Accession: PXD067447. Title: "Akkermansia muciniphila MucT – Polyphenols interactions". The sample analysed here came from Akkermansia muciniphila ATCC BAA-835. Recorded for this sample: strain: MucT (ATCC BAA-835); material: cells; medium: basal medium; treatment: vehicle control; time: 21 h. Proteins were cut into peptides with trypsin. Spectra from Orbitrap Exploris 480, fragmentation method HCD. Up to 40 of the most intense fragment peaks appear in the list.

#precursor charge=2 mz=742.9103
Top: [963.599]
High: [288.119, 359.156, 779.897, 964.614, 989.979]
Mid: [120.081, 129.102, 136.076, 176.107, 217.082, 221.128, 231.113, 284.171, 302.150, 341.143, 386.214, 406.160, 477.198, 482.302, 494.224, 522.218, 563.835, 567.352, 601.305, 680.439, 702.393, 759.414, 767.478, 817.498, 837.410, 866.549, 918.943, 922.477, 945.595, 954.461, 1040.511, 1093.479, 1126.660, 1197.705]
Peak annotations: 284.17: y2 +HK, 680.44: y6, 767.48: y7 +S, 866.55: y8 +V, 963.60: y9 +P, 482.30: y9++, 1126.66: y10 +Y, 563.84: y10++, 1197.71: y11 +A, 217.08: b2 +SE, 288.12: b3 +A, 359.16: b4 +A, 522.22: b5 +Y, 129.10: y1-H2O, 945.60: y9-H2O, 341.14: b4-H2O, 494.22: a5, 567.35: int PVSGLL, 136.08: imm Y
Plausible peptides:
#1 SEAAYPVSGLLIHK [99%]
Mods: none; Precursor mass error: +1.7 ppm; Share of listed intensity explained: 57%; Protein match: Glycine dehydrogenase (decarboxylating) (gcvP, B2UNH4); Protein's organism: Akkermansia muciniphila; Precursor neutral mass: 1483.806 Da